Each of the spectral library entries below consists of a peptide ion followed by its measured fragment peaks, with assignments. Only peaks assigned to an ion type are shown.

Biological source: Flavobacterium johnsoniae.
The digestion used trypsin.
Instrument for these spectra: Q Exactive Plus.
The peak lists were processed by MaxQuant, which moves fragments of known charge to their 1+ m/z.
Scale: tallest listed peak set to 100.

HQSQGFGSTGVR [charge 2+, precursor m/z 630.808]
1123.544 = 31 (y11) / 995.491 = 100 (y10) / 908.455 = 9 (y9) / 780.402 = 20 (y8) / 723.375 = 6 (y7) / 621.802 = 9 (precursor-H2O(2+)) / 576.311 = 13 (y6) / 553.273 = 10 (y11-H2O(2+))
463.198 = 2 (b4-H2O) / 353.159 = 2 (b3) / 331.206 = 2 (y3) / 266.125 = 47 (b2) / 249.098 = 26 (b2-NH3) / 248.115 = 9 (b2-H2O) / 175.119 = 9 (y1) / 110.072 = 57 (immonium H)
101.072 = 2 (immonium Q)
Match confidence: 99%

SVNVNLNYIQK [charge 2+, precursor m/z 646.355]
1105.593 = 26 (y9) / 991.538 = 13 (y8) / 892.482 = 80 (y7) / 875.458 = 6 (y7-NH3) / 778.444 = 12 (y6) / 665.359 = 16 (y5) / 551.308 = 7 (y4) / 505.238 = 7 (internal NLNY)
400.220 = 25 (b4) / 391.197 = 6 (internal LNY) / 388.256 = 13 (y3) / 372.224 = 11 (a4) / 301.150 = 60 (b3) / 275.170 = 9 (y2) / 258.145 = 12 (y2-NH3) / 228.133 = 10 (internal NL)
214.118 = 35 (internal VN) / 187.107 = 40 (b2) / 186.123 = 56 (internal VN-CO) / 169.096 = 10 (b2-H2O) / 159.112 = 100 (a2) / 147.113 = 22 (y1) / 136.076 = 36 (immonium Y) / 130.086 = 11 (y1-NH3)
129.102 = 50 (y1-H2O) / 101.071 = 14 (immonium Q)
Match confidence: 99%

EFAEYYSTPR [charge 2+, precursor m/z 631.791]
986.452 = 80 (y8) / 915.416 = 49 (y7) / 786.375 = 96 (y6) / 623.314 = 100 (y5) / 460.252 = 34 (y4) / 459.186 = 17 (b4-H2O) / 373.217 = 12 (y3) / 348.154 = 15 (b3)
330.144 = 23 (b3-H2O) / 277.117 = 14 (b2) / 272.170 = 24 (y2) / 249.123 = 70 (a2) / 175.119 = 84 (y1) / 158.092 = 27 (y1-NH3) / 136.075 = 59 (immonium Y) / 120.081 = 48 (immonium F)
102.055 = 27 (a1)
Match confidence: 99%